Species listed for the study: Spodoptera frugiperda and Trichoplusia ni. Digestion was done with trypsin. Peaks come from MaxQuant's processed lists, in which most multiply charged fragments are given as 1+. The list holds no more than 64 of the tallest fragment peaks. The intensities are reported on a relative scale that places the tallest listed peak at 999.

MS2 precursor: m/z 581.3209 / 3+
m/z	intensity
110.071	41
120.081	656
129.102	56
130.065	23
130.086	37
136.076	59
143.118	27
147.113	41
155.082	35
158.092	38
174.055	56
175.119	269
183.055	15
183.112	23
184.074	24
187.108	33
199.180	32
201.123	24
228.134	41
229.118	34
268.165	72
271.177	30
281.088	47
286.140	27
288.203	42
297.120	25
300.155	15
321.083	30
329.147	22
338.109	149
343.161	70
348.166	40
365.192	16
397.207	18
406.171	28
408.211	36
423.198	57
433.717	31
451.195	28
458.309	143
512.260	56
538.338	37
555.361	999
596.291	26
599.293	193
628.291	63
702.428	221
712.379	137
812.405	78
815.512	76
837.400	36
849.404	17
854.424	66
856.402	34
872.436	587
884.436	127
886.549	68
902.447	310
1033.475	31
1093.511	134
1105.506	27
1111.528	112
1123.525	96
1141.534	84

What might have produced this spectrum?
LNDVADVEALFPGLLR
Posterior probability: 0.99
Also possible: none in contention

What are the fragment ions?
120.081,immonium F
155.082,int. PG
158.092,y1-17
175.119,y1
201.123,int. VE-28
228.134,b2
229.118,int. VE
268.165,int. PGL
271.177,y2-17
286.140,int. DVA
288.203,y2
300.155,int. VEA
329.147,int. NDV
343.161,b3
458.309,y4
538.338,y5-17
555.361,y5
628.291,b6
702.428,y6
815.512,y7
856.402,b8
886.549,y8

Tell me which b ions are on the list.
b2, b3, b6 and b8.

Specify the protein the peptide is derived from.
Inorganic pyrophosphatase (LOC118282016, A0A9R0ETK2, Spodoptera frugiperda), residues 219 to 234.

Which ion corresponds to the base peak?
What appears at m/z 555.361 is y5, namely the last 5 residues (PGLLR), charge 1+.

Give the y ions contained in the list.
y1, y2, y4, y5, y6, y7 and y8.